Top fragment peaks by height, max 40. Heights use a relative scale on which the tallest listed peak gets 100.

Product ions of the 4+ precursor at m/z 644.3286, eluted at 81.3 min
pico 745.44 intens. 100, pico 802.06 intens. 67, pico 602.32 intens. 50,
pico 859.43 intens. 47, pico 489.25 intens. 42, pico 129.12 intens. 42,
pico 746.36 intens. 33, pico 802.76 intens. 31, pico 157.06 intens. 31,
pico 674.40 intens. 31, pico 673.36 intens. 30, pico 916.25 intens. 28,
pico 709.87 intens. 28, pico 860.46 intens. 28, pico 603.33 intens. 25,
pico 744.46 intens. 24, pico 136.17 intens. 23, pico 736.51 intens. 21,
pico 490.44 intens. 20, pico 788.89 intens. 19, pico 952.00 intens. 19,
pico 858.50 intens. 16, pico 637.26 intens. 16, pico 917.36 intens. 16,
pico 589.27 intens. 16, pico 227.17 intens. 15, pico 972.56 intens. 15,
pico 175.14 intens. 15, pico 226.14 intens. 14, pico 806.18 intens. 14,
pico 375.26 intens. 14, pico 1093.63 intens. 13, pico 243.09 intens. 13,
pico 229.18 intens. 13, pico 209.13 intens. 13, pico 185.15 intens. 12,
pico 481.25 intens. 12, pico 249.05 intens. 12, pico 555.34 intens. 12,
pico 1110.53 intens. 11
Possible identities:
  NKPDDYQGGRTADAIIDAALNSLR, probability 90%
Elemental formula: C108H176N34O39 | Calculated monoisotopic mass: 2573.2834 Da | Error: +0.7 ppm | Bonds covered: 11 of 23 | Protein: Protein disulfide-isomerase A6 (pdia6.S, Q7ZWN2) | Protein positions: 109-132 | Residues the ladder does not order: N1-K2, P3-D13, S22-L23
Labelled peaks: 745.44 [b14(2+)], 802.06 [b15(2+)], 602.32 [y5], 859.43 [y8], 489.25 [y4], 157.06 [y1-H2O], 673.36 [y6], 916.25 [b17(2+)], 709.87 [b13(2+)], 860.46 [y8 M+1], 603.33 [y5 M+1], 744.46 [y7], 136.17 [imm(Y)], 736.51 [b14-H2O(2+)], 858.50 [b16(2+)], 972.56 [y9], 175.14 [y1], 226.14 [b2-NH3], 375.26 [y3], 243.09 [b2]

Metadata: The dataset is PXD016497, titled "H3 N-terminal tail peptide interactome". Origin (species): Xenopus laevis. Sample details: material: egg extract; extract: biotinylated H3.3 N-terminal tail peptide pull-down, streptavidin beads. Enzymatic digestion was performed using trypsin. Mass spectrometer Orbitrap Fusion, fragmentation HCD. Fragments were measured at unit resolution, so match them within 0.5 m/z.